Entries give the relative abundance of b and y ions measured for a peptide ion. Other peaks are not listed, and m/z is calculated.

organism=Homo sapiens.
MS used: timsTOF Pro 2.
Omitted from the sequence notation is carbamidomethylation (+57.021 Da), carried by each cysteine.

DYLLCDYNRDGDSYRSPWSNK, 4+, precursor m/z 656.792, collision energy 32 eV
(261.16, 50) y2
(279.10, 100) b2
(348.19, 43) y3
(392.18, 56) b3
(562.78, 69) y9²⁺
(620.29, 36) y10²⁺
(631.32, 48) y5
(648.80, 45) y11²⁺
(665.30, 24) b5
(750.81, 59) b12²⁺
(794.32, 48) b13²⁺
(841.39, 89) y14²⁺
(922.92, 28) y15²⁺
(943.39, 39) b7
(980.43, 50) y16²⁺
(1045.95, 49) b17²⁺
(1060.45, 24) y17²⁺
(1124.55, 28) y9
(1213.53, 29) b9

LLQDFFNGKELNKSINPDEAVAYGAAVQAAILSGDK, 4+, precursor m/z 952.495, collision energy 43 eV
(262.14, 85) y2
(319.16, 33) y3
(355.23, 39) b3
(406.19, 48) y4
(470.26, 49) b4
(519.28, 58) y5
(600.83, 65) y13²⁺
(632.36, 36) y6
(682.36, 40) y14²⁺
(703.40, 41) y7
(774.41, 33) b13²⁺
(774.44, 100) y8
(878.44, 62) b7
(902.49, 28) y9
(931.49, 50) b16²⁺
(1001.56, 45) y10
(1037.53, 54) b18²⁺
(1072.60, 42) y11
(1102.06, 38) b19²⁺
(1130.58, 47) y23²⁺
(1137.57, 27) b20²⁺
(1143.64, 49) y12
(1187.11, 69) b21²⁺
(1192.60, 42) b10
(1200.66, 38) y13
(1222.63, 69) b22²⁺
(1332.67, 46) b24²⁺
(1363.72, 42) y14
(1368.19, 55) b25²⁺
(1434.76, 59) y15
(1453.24, 33) b27²⁺
(1588.31, 49) b30²⁺

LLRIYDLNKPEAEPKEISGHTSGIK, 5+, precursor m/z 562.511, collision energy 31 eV
(317.22, 19) y3
(321.68, 21) y6²⁺
(350.19, 14) y7²⁺
(383.28, 23) b3
(387.73, 13) b6²⁺
(393.71, 14) y8²⁺
(404.25, 19) y4
(450.25, 17) y9²⁺
(496.36, 20) b4
(501.29, 11) b8²⁺
(505.30, 70) y5
(514.77, 28) y10²⁺
(565.34, 18) b9²⁺
(578.82, 21) y11²⁺
(613.87, 7) b10²⁺
(627.35, 60) y12²⁺
(642.36, 16) y6
(659.42, 9) b5
(678.39, 12) b11²⁺
(691.87, 4) y13²⁺
(699.38, 25) y7
(713.91, 13) b12²⁺
(727.39, 18) y14²⁺
(774.45, 100) b6
(778.43, 22) b13²⁺
(786.41, 51) y8
(791.91, 14) y15²⁺
(826.95, 9) b14²⁺
(840.43, 51) y16²⁺
(887.53, 40) b7
(891.00, 14) b15²⁺
(899.49, 21) y9
(904.48, 11) y17²⁺
(955.52, 11) b16²⁺
(1001.58, 24) b8
(1012.06, 12) b17²⁺
(1028.54, 24) y10
(1055.58, 1) b18²⁺
(1129.67, 10) b9
(1156.63, 12) y11
(1226.73, 8) b10
(1253.68, 5) y12
(1355.77, 3) b11

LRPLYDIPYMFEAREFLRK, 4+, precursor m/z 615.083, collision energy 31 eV
(303.21, 5) y2
(322.20, 7) b5²⁺
(379.71, 31) b6²⁺
(416.30, 5) y3
(436.26, 9) b7²⁺
(460.28, 10) y7²⁺
(480.33, 18) b4
(524.80, 7) y8²⁺
(563.37, 9) y4
(598.33, 22) y9²⁺
(643.39, 8) b5
(663.85, 12) y10²⁺
(692.41, 5) y5
(705.37, 8) b11²⁺
(745.38, 44) y11²⁺
(758.42, 100) b6
(793.91, 52) y12²⁺
(871.50, 34) b7
(907.97, 6) y14²⁺
(1048.59, 4) y8
(1131.62, 8) b9

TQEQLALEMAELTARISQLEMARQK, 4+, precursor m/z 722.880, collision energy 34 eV
(230.11, 17) b2
(251.66, 9) y4²⁺
(275.17, 4) y2
(317.18, 12) y5²⁺
(359.16, 39) b3
(381.70, 6) y6²⁺
(431.27, 6) y3
(438.24, 15) y7²⁺
(487.21, 17) b4
(502.27, 7) y8²⁺
(502.31, 9) y4
(600.30, 25) b5
(602.33, 4) y10²⁺
(633.35, 17) y5
(671.34, 21) b6
(680.38, 8) y11²⁺
(715.90, 10) y12²⁺
(762.39, 46) y6
(766.42, 43) y13²⁺
(784.42, 16) b7
(822.96, 37) y14²⁺
(843.43, 5) b15²⁺
(875.48, 4) y7
(887.49, 58) y15²⁺
(913.46, 18) b8
(923.00, 100) y16²⁺
(943.49, 1) b17²⁺
(988.52, 41) y17²⁺
(1003.54, 10) y8
(1007.52, 4) b18²⁺
(1044.50, 5) b9
(1053.05, 47) y18²⁺
(1064.06, 5) b19²⁺
(1090.57, 4) y9
(1109.59, 20) y19²⁺
(1115.54, 1) b10
(1128.58, 3) b20²⁺
(1145.11, 32) y20²⁺
(1201.65, 11) y21²⁺
(1203.65, 7) y10
(1229.62, 1) b22²⁺
(1244.58, 8) b11
(1265.68, 1) y22²⁺

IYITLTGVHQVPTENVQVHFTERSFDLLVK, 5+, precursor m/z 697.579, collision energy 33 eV
(491.29, 82) b4
(553.81, 51) y9²⁺
(677.87, 94) y11²⁺
(746.40, 69) y12²⁺
(795.94, 49) y13²⁺
(833.94, 95) b15²⁺
(859.96, 80) y14²⁺
(966.52, 100) y16²⁺
(1130.09, 51) y19²⁺
(1179.63, 54) y20²⁺
(1243.66, 61) y21²⁺
(1312.18, 58) y22²⁺

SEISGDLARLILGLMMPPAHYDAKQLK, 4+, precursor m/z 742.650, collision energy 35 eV
(260.20, 28) y2
(330.17, 38) b3
(388.26, 50) y3
(417.20, 50) b4
(465.24, 36) b9²⁺
(516.35, 14) y4
(521.78, 50) b10²⁺
(578.32, 58) b11²⁺
(587.39, 30) y5
(634.34, 100) y11²⁺
(634.86, 21) b12²⁺
(663.37, 40) b13²⁺
(699.86, 91) y12²⁺
(765.38, 28) y13²⁺
(850.44, 70) y15²⁺
(850.96, 36) b16²⁺
(899.48, 50) b17²⁺
(906.98, 46) y16²⁺
(929.47, 30) b9
(1020.06, 47) y18²⁺
(1042.55, 47) b10
(1155.64, 25) b11
(1170.63, 36) y10
(1267.68, 22) y11
(1268.72, 33) b12
(1325.74, 32) b13

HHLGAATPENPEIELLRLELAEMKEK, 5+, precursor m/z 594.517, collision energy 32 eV
(275.13, 71) b2
(276.16, 62) y2
(388.21, 52) b3
(445.23, 43) b4
(516.27, 62) b5
(587.30, 100) b6
(664.33, 27) y5
(688.35, 60) b7
(736.93, 52) y12²⁺
(801.45, 68) y13²⁺
(857.99, 69) y14²⁺
(914.45, 32) b9
(922.51, 51) y15²⁺
(971.04, 62) y16²⁺
(1028.06, 37) y17²⁺
(1254.59, 16) b12

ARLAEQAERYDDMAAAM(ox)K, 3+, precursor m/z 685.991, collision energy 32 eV
(294.15, 76) y2
(436.22, 57) y4
(507.26, 71) y5
(513.28, 88) b9²⁺
(516.21, 77) y9²⁺
(594.81, 53) b10²⁺
(638.30, 56) y6
(652.32, 82) b11²⁺
(709.84, 85) b12²⁺
(753.33, 51) y7
(775.36, 74) b13²⁺
(810.88, 33) b14²⁺
(846.39, 81) b15²⁺
(881.91, 100) b16²⁺
(955.43, 51) b17²⁺